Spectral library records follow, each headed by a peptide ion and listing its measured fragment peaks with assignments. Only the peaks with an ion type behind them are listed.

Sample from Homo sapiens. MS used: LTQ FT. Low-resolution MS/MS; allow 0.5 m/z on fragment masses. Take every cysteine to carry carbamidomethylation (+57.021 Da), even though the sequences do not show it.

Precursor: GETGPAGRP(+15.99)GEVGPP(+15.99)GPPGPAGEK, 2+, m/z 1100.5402
<pre>
726.4 84 (b8+),
727.4 17 (b8+ 13C),
752.4 73 (y8+),
809.4 28 (y9+),
844.5 25 (y18++),
878.5 13 (b10-H2O+),
922.4 19 (y10+),
928.6 28 (y20++),
956.9 43 (y21++),
1019.5 45 (y11+),
1020.7 14 (y11+ 13C),
1025.5 100 (b11+),
1026.6 25 (b11+ 13C),
1027.7 47 (b23++),
1076.5 90 (y12+),
1077.6 39 (y12+ 13C),
1091.4 65 (precursor-H2O++),
1124.5 62 (b12+),
1125.4 16 (b12+ 13C),
1175.5 61 (y13+),
1176.4 17 (y13+ 13C),
1181.6 81 (b13+),
1182.5 22 (b13+ 13C),
1278.6 20 (b14+),
1420.6 13 (a16+),
1448.6 93 (b16+),
1449.6 45 (b16+ 13C),
1545.7 18 (b17+),
1699.8 28 (b19+),
1700.8 14 (b19+ 13C)
</pre>
P(correct): 0.95

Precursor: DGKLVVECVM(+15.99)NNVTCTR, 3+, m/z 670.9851
<pre>
436.3 24 (y3+),
513.3 34 (b5+),
537.3 89 (y4+),
538.1 26 (y4+ 13C),
574.5 19 (b10++),
612.5 36 (b6+),
636.2 76 (y5+),
688.5 31 (b12++),
700.3 41 (y11++),
737.9 100 (b13++),
749.8 49 (y12++),
779.6 16 (b14-H2O++),
788.6 17 (b14++),
799.6 19 (y13++),
864.5 18 (y7+),
868.3 11 (b15++),
1000.4 13 (b9+),
1011.4 20 (y8+)
</pre>
P(correct): 0.99

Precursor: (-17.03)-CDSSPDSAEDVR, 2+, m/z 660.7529
<pre>
389.3 18 (y3+),
415.1 12 (b4-H2O+),
433.2 30 (b4+),
488.1 28 (y9++),
512.2 9 (b5-H2O+),
518.3 16 (y4+),
652.0 100 (precursor-H2O++),
732.3 19 (b7+),
870.4 16 (y8-H2O+),
888.5 76 (y8+),
932.3 8 (b9+),
1047.4 13 (b10+),
1146.2 34 (b11+)
</pre>
P(correct): 0.99